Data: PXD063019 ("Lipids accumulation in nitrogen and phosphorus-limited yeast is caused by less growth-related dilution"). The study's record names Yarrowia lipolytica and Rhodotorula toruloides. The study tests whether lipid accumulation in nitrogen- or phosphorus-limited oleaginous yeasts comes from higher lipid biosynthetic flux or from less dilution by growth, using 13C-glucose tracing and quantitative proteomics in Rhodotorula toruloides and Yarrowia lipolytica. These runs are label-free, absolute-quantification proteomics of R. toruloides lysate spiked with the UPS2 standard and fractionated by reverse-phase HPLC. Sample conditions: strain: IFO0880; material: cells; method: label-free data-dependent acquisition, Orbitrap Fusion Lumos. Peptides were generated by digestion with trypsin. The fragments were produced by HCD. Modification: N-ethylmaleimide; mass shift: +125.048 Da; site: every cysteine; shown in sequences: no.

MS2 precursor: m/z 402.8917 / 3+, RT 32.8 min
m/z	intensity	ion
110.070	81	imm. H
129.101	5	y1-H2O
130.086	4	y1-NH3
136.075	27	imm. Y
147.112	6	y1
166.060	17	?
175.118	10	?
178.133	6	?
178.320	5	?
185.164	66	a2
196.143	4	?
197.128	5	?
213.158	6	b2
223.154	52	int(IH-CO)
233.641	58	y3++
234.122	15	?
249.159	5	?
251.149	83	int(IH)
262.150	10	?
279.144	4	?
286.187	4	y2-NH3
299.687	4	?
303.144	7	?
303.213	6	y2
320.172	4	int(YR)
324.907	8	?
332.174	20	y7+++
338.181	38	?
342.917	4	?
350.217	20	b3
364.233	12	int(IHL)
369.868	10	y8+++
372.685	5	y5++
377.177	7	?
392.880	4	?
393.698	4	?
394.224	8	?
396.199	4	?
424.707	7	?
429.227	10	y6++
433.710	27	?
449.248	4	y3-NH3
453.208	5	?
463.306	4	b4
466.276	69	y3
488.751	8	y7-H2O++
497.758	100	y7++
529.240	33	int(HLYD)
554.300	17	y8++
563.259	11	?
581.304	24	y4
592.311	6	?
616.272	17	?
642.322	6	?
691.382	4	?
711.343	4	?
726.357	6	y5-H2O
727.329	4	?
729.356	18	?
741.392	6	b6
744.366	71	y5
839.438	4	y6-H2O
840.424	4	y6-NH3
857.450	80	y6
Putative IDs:
* VIHLYDYRK (confident)
Mods: none; Chemical formula: C57H87N15O14; Theoretical neutral mass: 1205.6557 Da; Mass error: -2.0 ppm; Backbone bonds with an ion: 8 of 8; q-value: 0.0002; Observed mass: 1205.653 Da